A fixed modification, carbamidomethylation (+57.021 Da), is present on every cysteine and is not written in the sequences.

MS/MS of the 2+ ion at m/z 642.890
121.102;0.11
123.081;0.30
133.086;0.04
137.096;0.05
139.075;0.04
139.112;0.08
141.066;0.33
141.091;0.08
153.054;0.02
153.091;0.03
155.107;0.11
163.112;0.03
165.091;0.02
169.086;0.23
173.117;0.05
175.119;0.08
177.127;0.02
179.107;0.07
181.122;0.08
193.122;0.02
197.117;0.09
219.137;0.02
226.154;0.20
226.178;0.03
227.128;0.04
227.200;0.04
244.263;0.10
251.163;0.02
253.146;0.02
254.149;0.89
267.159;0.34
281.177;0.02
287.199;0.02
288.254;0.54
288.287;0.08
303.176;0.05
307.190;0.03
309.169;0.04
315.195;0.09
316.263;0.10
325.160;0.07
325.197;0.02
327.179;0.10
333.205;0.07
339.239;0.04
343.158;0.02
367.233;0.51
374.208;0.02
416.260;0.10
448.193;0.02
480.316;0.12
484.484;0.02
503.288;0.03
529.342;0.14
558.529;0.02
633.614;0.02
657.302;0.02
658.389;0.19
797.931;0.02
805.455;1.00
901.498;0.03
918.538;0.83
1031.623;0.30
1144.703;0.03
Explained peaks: 805.455 y(6) | 254.149 b(2) | 918.538 y(7) | 367.233 b(3) | 141.066 b(1) | 1031.623 y(8) | 226.154 a(2) | 658.389 y(5) | 529.342 y(4) | 480.316 b(4) | 416.260 y(3) | 175.119 y(1) | 303.176 y(2) | 339.239 a(3) | 1144.703 y(9) | 503.288 internal-LIFE
Peptide candidates:
1. [Carbamyl]-PLLIFEILQR (0.99)
Chemical formula: C61H101N15O15
Monoisotopic mass: 1283.7602 Da
Intensity explained: 58%
Protein: RNA polymerase II-associated protein 3 (RPAP3, Q9H6T3)
Taxon: Homo sapiens

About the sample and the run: Taxon: Homo sapiens. The sample: run type: fraction series; strain: HEK293; material: cells; fraction: 04. Protease used: trypsin. Fragmentation method: HCD.